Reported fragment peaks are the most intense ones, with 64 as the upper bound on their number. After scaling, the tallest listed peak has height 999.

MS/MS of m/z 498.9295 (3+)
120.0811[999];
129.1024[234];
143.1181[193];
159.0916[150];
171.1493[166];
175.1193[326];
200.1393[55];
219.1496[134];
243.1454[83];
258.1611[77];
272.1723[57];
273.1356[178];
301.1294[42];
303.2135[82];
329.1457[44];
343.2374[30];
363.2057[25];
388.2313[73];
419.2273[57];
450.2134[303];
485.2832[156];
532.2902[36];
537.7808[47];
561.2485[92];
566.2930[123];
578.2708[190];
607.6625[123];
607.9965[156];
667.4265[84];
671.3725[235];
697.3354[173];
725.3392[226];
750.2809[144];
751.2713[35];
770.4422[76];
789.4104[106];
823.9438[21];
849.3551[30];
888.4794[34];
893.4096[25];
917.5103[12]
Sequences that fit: {"KTIVNDVFQGSMR": "99%"}
Formula: C64H107N19O20S; Calculated mass: 1493.7660 Da; Matched intensity: 47%; Protein's organism: Mus musculus; Neutral mass: 1493.767 Da; Stretches of unproven order: K1-I3, V4-D6, G10-M12
Interpreted peaks: 120.0811 [immonium F], 175.1193 [y1], 450.2134 [y4], 671.3725 [b6], 725.3392 [y6], 578.2708 [y5], 561.2485 [y5-17], 770.4422 [b7], 329.1457 [int VND], 343.2374 [b3], 917.5103 [b8]

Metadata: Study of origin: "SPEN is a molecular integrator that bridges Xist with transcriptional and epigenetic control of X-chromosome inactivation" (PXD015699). Sample from Mus musculus. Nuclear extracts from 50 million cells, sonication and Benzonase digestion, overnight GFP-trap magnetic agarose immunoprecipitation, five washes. Sample details: material: nuclear extract; extract: GFP-trap immunoprecipitate. Proteins were cut into peptides with trypsin. The instrument in this experiment was Q Exactive HF-X; ions were fragmented by HCD.